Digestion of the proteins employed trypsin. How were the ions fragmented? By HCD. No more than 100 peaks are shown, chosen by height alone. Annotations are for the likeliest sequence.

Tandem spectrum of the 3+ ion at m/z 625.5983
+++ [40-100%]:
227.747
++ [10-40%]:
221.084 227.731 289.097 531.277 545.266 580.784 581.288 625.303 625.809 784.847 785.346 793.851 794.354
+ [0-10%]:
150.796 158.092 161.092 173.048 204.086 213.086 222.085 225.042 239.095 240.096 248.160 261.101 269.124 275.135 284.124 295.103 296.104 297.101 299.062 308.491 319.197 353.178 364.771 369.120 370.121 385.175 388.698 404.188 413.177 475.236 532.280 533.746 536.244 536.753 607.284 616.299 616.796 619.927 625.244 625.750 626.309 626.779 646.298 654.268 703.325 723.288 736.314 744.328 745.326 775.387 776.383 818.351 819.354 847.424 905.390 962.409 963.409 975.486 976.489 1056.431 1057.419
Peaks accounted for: 248.160 y2, 319.197 y3, 531.277 y5, 646.298 y6, 703.325 y7, 818.351 y8, 905.390 y9, 962.409 y10, 745.326 y16++, 793.851 y17++, 289.097 b3, 654.268 b7, 736.314 y16-H2O++, 784.847 y17-H2O++, 723.288 b8-H2O, 261.101 a3, 619.927 parent-NH3+++, 269.124 int. PGN, 284.124 int. PDA, 385.175 int. PDAT, 532.280 y5 13C, 785.346 y17-H2O++ 13C, 794.354 y17++ 13C, 819.354 y8 13C, 963.409 y10 13C
What it could be: {"AGC[+57.0215]PPGNSTAGSN[+0.9840]GDPDATK": "firm, 99%"}
Mods: carbamidomethylation on C3 and deamidation on N13
Molecular formula: C73H115N23O33S
Monoisotopic mass: 1873.7748 Da
Bond coverage: 11 of 19
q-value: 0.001
Order not shown by the fragments: A1-C3, P5-N7, S8-A10, P16-D17, T19-K20